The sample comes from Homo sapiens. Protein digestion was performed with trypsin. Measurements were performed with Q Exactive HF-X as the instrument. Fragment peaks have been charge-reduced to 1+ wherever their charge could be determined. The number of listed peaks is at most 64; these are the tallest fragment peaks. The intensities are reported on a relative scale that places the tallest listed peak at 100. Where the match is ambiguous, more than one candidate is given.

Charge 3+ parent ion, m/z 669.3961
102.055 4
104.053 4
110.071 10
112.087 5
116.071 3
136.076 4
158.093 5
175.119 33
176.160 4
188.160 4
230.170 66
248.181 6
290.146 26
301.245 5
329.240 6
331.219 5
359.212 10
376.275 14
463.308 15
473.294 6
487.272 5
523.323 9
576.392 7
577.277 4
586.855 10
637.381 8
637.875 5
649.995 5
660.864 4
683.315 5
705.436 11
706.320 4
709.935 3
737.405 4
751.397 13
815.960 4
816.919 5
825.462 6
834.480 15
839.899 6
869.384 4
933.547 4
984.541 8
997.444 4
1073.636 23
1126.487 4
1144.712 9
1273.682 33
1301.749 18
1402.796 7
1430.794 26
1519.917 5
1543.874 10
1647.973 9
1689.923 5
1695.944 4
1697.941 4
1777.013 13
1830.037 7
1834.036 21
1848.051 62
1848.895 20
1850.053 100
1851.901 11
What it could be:
#1 [+229.1629]-EQTK[+229.1629]QVEELSK[+229.1629] [0.99]
Explained intensity: 36% | Bonds covered: 10 of 10 | Protein match: Nuclear mitotic apparatus protein 1 (NUMA1, Q14980) | Protein's organism: Homo sapiens | Neutral mass: 2005.166 Da | Order not fixed by the main ion series: none
Identified fragments: 230.17 [cleaved tag]; 1430.79 [b8]; 1073.64 [b5]; 1301.75 [b7]; 463.31 [y2]; 834.48 [y5]; 376.28 [y1]; 705.44 [y4]; 359.21 [b1]; 1543.87 [b9]; 586.86 [b6++]; 1647.97 [y10]; 576.39 [y3]; 1402.80 [a8]; 473.29 [b4++]; 331.22 [a1]; 487.27 [b2]; 1519.92 [y9]; 815.96 [b10++]; 933.55 [y6]; 102.06 [Imm-E]; 709.94 [y8++]